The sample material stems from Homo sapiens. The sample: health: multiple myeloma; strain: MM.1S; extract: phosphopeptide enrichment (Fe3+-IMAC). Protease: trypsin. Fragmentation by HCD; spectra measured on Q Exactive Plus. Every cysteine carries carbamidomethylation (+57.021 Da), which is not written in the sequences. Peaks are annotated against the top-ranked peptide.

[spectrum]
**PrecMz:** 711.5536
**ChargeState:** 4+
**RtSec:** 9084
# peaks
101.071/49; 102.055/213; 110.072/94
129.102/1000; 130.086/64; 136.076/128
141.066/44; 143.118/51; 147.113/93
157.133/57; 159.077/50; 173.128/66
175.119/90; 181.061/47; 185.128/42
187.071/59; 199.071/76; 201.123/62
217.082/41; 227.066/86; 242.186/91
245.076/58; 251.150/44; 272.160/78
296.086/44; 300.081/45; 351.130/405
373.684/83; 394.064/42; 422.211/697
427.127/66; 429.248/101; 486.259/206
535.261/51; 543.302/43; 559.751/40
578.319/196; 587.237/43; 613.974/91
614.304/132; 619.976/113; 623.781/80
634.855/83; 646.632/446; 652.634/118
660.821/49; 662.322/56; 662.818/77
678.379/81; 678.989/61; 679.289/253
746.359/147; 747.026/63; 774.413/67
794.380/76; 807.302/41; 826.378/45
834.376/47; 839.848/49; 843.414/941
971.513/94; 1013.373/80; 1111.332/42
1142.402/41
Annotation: y(1) +R = 175.119, y(6) = 746.359, y(6)(2+) = 373.684, y(7) +P = 843.414, y(7)(2+) = 422.211, y(8) +K = 971.513, y(8)(2+) = 486.259, y(10)(2+) +AI = 578.319, y(11)(2+) +L = 634.855, y(12)(2+) +S = 678.379, y(23)(4+) = 679.289, b(2) +ED = 245.076, y(7)-17 = 826.378, b(2)-18 = 227.066, b(3)-18 = 394.064, b(9)-18 = 1111.332, a(1) = 102.055, a(2) = 217.082, SLA internal = 272.160, Q immonium = 101.071
Sequence: EDS(ph)MEDRGEEDDSLAIKPPQQMSR (prob. 90%)
Modifications: phosphorylation on S3; Theoretical neutral mass: 2842.1787 Da; Explained intensity: 43%; Bond coverage: 9 of 23; Precursor neutral mass: 2842.185 Da; Order not fixed by the main ion series: S3-D12, A15-I16, P19-S23